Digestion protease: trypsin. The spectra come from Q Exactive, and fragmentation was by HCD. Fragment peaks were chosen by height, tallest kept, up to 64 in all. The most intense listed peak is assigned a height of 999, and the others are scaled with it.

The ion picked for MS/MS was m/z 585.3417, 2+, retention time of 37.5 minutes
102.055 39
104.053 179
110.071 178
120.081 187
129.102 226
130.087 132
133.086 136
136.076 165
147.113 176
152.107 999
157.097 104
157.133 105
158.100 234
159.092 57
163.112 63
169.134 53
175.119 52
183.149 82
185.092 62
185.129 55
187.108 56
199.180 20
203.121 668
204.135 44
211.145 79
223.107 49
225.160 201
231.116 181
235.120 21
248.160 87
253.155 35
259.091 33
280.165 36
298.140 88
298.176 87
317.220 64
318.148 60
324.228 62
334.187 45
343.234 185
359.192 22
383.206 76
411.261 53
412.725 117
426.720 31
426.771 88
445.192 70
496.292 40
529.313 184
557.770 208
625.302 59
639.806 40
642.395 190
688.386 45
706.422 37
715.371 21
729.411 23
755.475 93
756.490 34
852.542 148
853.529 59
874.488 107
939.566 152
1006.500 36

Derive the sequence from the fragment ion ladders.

Precursor (2+) at m/z 585.3417: neutral mass 1168.669 Da.

y series, read from the C-terminus, beginning at water plus a proton (19.018):
y1 147.113: +128.095 = K
y(n) 343.234: +196.121 = possibly P + V (order not shown)
y(n) 529.313: +186.079 = W
y(n) 642.395: +113.082 = L/I
y(n) 755.475: +113.080 = L/I
y(n) 939.566: +184.091 = possibly P + S (order not shown)
Intact peptide (MH+) less the final y ion: 230.11 = possibly E + T, or M + V (order not shown)

b ladder as read from the N-terminus, with a proton (1.007) as the base:
b2 231.116: +230.109 = possibly E + T, or M + V (order not shown)
b3 318.148: +87.032 = S

Between the cleavages of b 318.148 and y 755.475, by the precursor mass: 97.06 = P

So far the sequence reads <230.109>SPLLW<196.121>K, with masses in place of the unread parts. Each L may be isoleucine.

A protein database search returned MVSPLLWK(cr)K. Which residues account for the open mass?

230.109 Da is MV, whose residues add up to 230.109.
196.121 Da is K(cr), whose residues add up to 196.121.
Its calculated mass is 1168.668 Da, and the precursor gives 1168.669.

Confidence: strong
Assigned peaks:
203.12 → a2
129.10 → y1-H2O
642.40 → y4
343.23 → y2
529.31 → y3
231.12 → b2
104.05 → imm(M)
147.11 → y1
939.57 → y7
130.09 → y1-NH3
755.48 → y5
426.77 → y6^2
298.18 → int. SPL
324.23 → int. PLL
318.15 → b3
159.09 → imm(W)
411.26 → int. SPLL
496.29 → int. LWK(cr)
280.17 → int. SPL-H2O